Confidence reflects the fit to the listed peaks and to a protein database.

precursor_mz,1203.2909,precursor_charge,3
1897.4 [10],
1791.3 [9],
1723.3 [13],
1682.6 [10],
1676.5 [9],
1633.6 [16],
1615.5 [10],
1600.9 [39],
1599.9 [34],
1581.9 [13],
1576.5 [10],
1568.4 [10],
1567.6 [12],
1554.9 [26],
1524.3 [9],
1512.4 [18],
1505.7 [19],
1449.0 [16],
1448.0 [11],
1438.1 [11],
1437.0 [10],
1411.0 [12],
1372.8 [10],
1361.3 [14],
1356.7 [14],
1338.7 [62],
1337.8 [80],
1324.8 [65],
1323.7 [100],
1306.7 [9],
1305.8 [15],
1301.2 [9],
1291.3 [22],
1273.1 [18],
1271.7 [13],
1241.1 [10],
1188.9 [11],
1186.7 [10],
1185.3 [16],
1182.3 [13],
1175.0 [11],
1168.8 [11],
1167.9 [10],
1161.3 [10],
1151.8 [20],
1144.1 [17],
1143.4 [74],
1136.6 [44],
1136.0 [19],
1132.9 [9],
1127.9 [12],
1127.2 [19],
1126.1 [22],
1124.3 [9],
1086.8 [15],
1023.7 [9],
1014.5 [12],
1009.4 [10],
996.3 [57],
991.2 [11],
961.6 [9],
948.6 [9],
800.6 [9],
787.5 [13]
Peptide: VVGIENVANLDNVPESGSTIYIPVLNIADGSGGPAR
Probability correct: 0.90
Alternative assignments: none
Modifications: none; Formula: C157H255N43O54; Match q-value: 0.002; Taxon: Magallana gigas; Observed mass: 3606.851 Da; Peptide ends: one end was not made by the enzyme; Residues the ladder does not order: V1-N9, D11-V13, P14-T19, P23-V24, N26-I27, A28-S31, P34-R36
Assignments: 787.5 = y9 | 800.6 = y16²⁺ | 948.6 = b19²⁺ | 996.3 = b20-H2O²⁺ | 1009.4 = b10 | 1014.5 = y11 | 1086.8 = b21²⁺ | 1136.0 = y23²⁺ | 1143.4 = b22²⁺ | 1241.1 = b24²⁺ | 1305.8 = y14-H2O | 1306.7 = y14-H2O M+1 | 1323.7 = y14 | 1324.8 = y14 M+1 | 1337.8 = b13 | 1338.7 = b13 M+1 | 1356.7 = y27²⁺ | 1576.5 = b31²⁺ | 1581.9 = y16-H2O | 1599.9 = y16 | 1600.9 = y16 M+1 | 1633.6 = b33²⁺

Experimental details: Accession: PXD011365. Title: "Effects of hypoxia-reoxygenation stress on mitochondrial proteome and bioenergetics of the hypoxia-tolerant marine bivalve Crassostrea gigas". The sample derives from Magallana gigas. The sample: material: gill mitochondria; extract: phosphoprotein-enriched mitochondrial proteins. The peptides result from digestion with trypsin. Fragmentation method: CID. Expect fragment mass errors of up to 0.5 m/z.